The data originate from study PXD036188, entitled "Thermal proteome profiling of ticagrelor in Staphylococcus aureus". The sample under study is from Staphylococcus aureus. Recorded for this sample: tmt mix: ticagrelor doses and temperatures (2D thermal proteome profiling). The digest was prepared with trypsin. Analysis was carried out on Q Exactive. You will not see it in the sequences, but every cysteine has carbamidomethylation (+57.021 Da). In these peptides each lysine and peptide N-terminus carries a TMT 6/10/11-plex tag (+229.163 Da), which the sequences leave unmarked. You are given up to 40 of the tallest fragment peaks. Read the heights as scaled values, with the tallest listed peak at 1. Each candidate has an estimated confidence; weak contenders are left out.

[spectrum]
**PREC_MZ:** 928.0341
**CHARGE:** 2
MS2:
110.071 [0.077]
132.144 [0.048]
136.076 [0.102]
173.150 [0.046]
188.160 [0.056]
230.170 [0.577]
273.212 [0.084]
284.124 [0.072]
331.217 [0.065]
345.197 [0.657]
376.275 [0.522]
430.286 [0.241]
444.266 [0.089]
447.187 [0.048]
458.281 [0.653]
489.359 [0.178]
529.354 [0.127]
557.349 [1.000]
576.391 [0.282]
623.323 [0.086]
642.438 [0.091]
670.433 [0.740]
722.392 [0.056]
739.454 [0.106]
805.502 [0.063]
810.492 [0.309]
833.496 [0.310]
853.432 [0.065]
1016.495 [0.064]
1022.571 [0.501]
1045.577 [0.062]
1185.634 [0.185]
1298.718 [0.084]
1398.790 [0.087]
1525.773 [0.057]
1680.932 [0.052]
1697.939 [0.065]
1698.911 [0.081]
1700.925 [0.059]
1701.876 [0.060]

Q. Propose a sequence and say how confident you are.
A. DIVIYPDAYSIK (99%)

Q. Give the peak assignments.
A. immonium Y (136.076); tag ion (230.170); PDA internal (284.124); b1 (345.197); y1 (376.275); a2 (430.286); YPDA internal (447.187); b2 (458.281); y2 (489.359); a3 (529.354); b3 (557.349); y3 (576.391); a4 (642.438); b4 (670.433); y4 (739.454); a5 (805.502); y5 (810.492); b5 (833.496); y7 (1022.571); b7 (1045.577); y8 (1185.634); y9 (1298.718)

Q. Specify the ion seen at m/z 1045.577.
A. The ion at m/z 1045.577 is b7, corresponding to the first 7 residues (DIVIYPD), charge 1+.